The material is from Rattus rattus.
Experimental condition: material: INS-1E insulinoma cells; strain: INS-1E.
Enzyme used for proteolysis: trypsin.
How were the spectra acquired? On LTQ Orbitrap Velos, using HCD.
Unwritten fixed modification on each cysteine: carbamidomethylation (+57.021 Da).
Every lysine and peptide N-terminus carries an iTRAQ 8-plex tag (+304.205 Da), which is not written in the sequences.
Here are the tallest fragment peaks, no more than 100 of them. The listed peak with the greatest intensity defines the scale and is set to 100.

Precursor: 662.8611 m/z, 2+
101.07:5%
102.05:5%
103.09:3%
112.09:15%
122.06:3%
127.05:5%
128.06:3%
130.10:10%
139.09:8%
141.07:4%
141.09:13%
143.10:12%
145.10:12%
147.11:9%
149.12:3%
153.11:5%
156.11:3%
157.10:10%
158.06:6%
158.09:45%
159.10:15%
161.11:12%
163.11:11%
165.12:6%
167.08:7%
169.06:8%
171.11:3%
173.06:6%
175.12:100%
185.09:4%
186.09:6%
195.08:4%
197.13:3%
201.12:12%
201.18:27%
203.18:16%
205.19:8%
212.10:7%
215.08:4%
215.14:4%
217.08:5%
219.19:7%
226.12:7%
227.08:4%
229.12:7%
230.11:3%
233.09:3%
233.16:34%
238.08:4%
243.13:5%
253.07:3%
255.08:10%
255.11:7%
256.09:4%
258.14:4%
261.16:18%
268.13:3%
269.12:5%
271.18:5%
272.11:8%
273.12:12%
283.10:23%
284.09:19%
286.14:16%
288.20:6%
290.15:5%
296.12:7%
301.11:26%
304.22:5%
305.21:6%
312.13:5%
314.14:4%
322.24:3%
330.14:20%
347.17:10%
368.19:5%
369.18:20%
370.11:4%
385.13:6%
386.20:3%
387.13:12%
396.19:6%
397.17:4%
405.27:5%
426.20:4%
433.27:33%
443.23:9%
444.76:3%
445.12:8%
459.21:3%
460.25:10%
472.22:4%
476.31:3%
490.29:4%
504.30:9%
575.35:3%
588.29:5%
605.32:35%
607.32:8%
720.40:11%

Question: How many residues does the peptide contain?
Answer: It has 9 residues.

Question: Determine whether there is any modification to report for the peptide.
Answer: None.

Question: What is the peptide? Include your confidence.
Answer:
1. QGDIFLGDR: almost certain, 99%

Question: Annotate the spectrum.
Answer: 101.07 -> Imm-Q, 112.09 -> Imm-R-17, 158.09 -> y1-17, 175.12 -> y1, 273.12 -> y2-17, 286.14 -> int. GDI, 290.15 -> y2, 305.21 -> whole tag, 330.14 -> y3-17, 347.17 -> y3, 405.27 -> a1, 433.27 -> b1, 443.23 -> y4-17, 460.25 -> y4, 490.29 -> b2, 588.29 -> b3-17, 605.32 -> b3, 607.32 -> y5, 720.40 -> y6

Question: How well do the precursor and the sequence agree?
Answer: The calculated value is m/z 662.8618, and the resulting error is -1.0 ppm.